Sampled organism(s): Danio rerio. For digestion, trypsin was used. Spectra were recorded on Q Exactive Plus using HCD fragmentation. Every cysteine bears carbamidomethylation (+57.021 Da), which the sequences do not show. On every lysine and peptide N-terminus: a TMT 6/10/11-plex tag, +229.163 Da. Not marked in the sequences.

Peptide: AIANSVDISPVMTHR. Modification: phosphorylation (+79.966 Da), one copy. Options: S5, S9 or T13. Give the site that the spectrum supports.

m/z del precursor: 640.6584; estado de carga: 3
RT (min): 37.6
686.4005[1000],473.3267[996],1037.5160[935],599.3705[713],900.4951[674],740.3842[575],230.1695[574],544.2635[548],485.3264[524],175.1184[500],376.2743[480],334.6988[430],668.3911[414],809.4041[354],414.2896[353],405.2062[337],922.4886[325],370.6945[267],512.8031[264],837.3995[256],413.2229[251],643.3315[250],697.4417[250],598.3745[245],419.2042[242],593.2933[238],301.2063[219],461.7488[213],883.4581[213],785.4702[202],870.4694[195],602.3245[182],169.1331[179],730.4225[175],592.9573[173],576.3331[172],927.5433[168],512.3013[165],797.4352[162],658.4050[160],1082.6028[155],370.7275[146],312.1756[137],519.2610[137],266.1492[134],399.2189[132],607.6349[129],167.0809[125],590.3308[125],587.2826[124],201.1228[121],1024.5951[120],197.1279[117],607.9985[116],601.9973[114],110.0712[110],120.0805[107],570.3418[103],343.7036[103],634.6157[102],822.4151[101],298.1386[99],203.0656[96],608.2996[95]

S9 accounts for b5 at 686.4005, b6 at 785.4702 and b7 at 900.4951, which S5 cannot do. Compatible with y6^2 at 370.6945, y4 at 544.2635 and y6 at 740.3842: S9. Not compatible: T13. The peptide is AIANSVDIS[+79.9663]PVMTHR, with the modification on S9.

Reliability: very strong
Fragment annotation: {"686.4005": "b5", "1037.5160": "y9-98", "599.3705": "b4", "900.4951": "b7", "740.3842": "y6", "230.1695": "whole tag", "544.2635": "y4", "485.3264": "b3", "175.1184": "y1", "668.3911": "b5-18", "809.4041": "y7-98", "414.2896": "b2", "405.2062": "y7-98^2", "922.4886": "y8-98", "370.6945": "y6^2", "413.2229": "y3", "643.3315": "y5", "301.2063": "b1", "461.7488": "y8-98^2", "785.4702": "b6", "169.1331": "int PV-28", "658.4050": "a5", "1082.6028": "b9-98", "312.1756": "y2", "519.2610": "y9-98^2", "197.1279": "int PV", "607.9985": "parent-98^3", "110.0712": "immonium H"}